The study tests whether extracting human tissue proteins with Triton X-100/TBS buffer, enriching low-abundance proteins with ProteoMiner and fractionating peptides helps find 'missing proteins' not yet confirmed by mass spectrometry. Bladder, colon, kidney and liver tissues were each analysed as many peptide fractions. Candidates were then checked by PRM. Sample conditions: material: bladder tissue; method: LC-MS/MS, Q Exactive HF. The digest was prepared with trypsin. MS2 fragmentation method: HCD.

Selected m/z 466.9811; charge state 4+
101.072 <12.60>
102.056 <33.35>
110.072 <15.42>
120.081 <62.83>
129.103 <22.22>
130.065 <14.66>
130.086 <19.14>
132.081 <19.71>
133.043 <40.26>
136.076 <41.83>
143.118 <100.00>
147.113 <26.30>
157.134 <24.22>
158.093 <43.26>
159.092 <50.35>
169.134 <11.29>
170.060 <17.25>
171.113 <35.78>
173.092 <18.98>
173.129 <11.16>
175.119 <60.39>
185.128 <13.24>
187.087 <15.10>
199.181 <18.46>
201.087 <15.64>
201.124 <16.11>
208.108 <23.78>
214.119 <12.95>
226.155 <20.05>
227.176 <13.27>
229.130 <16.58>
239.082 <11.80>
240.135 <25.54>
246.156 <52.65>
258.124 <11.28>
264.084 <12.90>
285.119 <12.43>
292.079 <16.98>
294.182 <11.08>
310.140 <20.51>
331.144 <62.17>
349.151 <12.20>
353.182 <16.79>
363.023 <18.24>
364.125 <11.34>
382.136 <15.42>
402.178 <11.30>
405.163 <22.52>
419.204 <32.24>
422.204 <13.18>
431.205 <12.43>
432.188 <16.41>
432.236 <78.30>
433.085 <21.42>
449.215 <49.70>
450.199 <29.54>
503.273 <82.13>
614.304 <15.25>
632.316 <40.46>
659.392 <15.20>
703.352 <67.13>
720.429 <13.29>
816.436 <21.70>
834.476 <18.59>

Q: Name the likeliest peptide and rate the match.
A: AVC(cam)MLSNTTAIAEAWAR, 99%

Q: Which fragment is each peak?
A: 102.056 [immonium E], 133.043 [immonium C(cam)], 143.118 [a2], 157.134 [int AI-CO], 158.093 [y1-NH3], 159.092 [immonium W], 171.113 [b2], 173.092 [int TA], 173.129 [int LS-CO], 175.119 [y1], 185.128 [int AI], 201.087 [int AE], 201.124 [int LS], 208.108 [y3-NH3++], 229.130 [y2-NH3], 246.156 [y2], 258.124 [int AW], 264.084 [int C(cam)M-CO], 292.079 [int C(cam)M], 331.144 [b3], 405.163 [int C(cam)ML], 432.236 [y3], 503.273 [y4], 614.304 [y5-H2O], 632.316 [y5], 703.352 [y6], 816.436 [y7]

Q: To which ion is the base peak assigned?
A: Assignment for m/z 143.118: a2, i.e. the first 2 residues (AV), charge 1+, minus CO.

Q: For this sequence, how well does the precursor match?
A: The computed m/z is 466.9816; the error is therefore -1.0 ppm.

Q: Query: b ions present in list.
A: b2 and b3.

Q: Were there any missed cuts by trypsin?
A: Zero.